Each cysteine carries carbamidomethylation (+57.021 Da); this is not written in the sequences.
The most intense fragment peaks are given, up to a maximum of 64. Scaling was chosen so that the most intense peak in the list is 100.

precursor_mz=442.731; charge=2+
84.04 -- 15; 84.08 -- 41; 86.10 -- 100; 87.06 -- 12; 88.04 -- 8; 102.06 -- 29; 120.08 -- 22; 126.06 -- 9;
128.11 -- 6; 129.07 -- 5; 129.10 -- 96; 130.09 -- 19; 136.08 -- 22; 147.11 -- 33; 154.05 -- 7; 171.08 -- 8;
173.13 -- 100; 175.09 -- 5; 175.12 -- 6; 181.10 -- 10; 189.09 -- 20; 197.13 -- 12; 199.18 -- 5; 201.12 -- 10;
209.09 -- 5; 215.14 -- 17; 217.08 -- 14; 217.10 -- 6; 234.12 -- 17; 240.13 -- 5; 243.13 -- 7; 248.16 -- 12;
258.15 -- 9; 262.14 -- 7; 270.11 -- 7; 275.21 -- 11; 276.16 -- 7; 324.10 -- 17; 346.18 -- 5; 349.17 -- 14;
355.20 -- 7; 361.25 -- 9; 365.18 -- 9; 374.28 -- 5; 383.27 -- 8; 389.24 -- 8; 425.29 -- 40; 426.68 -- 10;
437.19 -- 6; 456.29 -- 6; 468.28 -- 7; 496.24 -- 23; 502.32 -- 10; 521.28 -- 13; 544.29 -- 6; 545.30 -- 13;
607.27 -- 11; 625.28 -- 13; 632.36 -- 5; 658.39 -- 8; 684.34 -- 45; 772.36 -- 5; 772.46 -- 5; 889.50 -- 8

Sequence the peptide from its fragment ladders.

The precursor has m/z 442.731 and charge 2+, which gives a neutral mass of 883.447 Da.

For the y series, read from the C-terminus and start from water plus a proton (19.018):
y1 147.11: +128.09 = K
y2 248.16: +101.05 = T
y3 361.25: +113.09 = L/I
y4 521.28: +160.03 = C(+57.02)
y5 684.34: +163.06 = Y
Interval from the last y ion to the full peptide (MH+): 200.11 = possibly L/I + S, or T + V

Reading, N- to C-terminus: (200.11 Da)YCLTK (unresolved stretches are given as masses). L = Leu or Ile.

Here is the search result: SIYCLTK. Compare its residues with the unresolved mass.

The gap of 200.11 is SI, calculated 200.116.
The peptide's calculated mass is 883.447 Da.

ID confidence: 0.99
Marked peaks: imm K-NH3 at 84.08 | imm L/I at 86.10 | y1-H2O+ at 129.10 | y1-NH3+ at 130.09 | imm Y at 136.08 | y1+ at 147.11 | a2+ at 173.13 | b2+ at 201.12 | y2+ at 248.16 | b3-H2O+ at 346.18 | y3+ at 361.25 | int IYC at 437.19 | y4+ at 521.28 | y5+ at 684.34